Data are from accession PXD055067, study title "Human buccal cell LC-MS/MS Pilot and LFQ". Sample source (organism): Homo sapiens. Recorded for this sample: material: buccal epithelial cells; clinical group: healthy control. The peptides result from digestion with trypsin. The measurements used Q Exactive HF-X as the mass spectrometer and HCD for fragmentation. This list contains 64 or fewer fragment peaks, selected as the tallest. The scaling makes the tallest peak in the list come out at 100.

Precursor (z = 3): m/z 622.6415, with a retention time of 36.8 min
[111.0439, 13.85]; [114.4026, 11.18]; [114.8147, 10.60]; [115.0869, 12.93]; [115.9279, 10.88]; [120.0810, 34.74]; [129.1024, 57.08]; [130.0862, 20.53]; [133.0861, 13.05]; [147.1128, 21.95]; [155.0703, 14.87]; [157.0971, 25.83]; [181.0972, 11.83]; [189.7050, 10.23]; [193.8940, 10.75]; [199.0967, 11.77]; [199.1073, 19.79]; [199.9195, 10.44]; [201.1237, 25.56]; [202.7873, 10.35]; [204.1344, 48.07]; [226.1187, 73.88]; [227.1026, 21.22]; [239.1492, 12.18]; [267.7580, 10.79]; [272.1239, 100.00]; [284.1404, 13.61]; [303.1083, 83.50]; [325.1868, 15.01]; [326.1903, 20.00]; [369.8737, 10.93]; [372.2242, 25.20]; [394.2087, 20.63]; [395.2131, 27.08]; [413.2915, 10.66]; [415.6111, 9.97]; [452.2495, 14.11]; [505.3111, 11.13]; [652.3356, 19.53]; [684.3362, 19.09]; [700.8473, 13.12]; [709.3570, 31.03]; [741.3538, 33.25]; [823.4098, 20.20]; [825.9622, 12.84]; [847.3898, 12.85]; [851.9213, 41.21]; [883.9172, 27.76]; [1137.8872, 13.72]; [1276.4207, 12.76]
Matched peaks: y1+ +K at 147.1128 | y2+ +G at 204.1344 | y4+ +FT at 452.2495 | y5++ +D at 284.1404 | y12++ at 684.3362 | y13++ +N at 741.3538 | y16++ +GDI at 883.9172 | b2+ +VG at 157.0971 | b3+ +D at 272.1239 | y1-NH3+ at 130.0862 | y12-CH4SO++ at 652.3356 | y13-CH4SO++ at 709.3570 | y16-CH4SO++ at 851.9213 | a2+ at 129.1024 | imm(F) at 120.0810
First choice: VGDINTERPGM[Oxidation]LDFTGK (90%); alternatively VGDINTERP[Oxidation]GMLDFTGK (5%)
Same sequence; the site is what is uncertain.
Calculated mass: 1864.8989 Da
Explained intensity: 44%
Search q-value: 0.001
Protein: Acyl-CoA-binding protein (DBI, P07108)
Species: Homo sapiens
Specificity: one end was not made by the enzyme